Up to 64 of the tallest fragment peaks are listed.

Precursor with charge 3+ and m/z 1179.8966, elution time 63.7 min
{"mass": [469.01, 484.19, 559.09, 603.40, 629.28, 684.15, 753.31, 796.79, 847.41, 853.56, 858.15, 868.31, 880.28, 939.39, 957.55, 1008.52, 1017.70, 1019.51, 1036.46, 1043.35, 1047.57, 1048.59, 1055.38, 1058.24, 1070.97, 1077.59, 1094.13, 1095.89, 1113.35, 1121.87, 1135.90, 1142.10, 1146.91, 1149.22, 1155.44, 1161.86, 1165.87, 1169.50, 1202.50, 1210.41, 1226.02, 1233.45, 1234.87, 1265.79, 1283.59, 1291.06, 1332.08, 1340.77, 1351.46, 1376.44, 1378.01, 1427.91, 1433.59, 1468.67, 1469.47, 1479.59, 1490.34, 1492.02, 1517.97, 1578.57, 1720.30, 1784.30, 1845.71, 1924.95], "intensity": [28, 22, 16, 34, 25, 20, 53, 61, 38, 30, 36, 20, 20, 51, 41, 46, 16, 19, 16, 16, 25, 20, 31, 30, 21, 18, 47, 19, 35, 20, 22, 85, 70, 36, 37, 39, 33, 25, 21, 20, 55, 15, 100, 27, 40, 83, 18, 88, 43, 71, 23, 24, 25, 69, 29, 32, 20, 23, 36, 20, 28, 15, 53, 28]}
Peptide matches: not identified
Neutral mass: 3536.668 Da

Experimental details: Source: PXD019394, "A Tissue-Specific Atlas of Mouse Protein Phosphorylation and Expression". The sample is from Mus musculus. Experimental condition: run type: fraction series; material: testis; extract: phosphopeptides, SCX-IMAC enrichment; fraction: 5. The peptides result from digestion with trypsin. Spectra were recorded on LTQ Orbitrap using CID fragmentation. Low-resolution MS/MS; allow 0.5 m/z on fragment masses.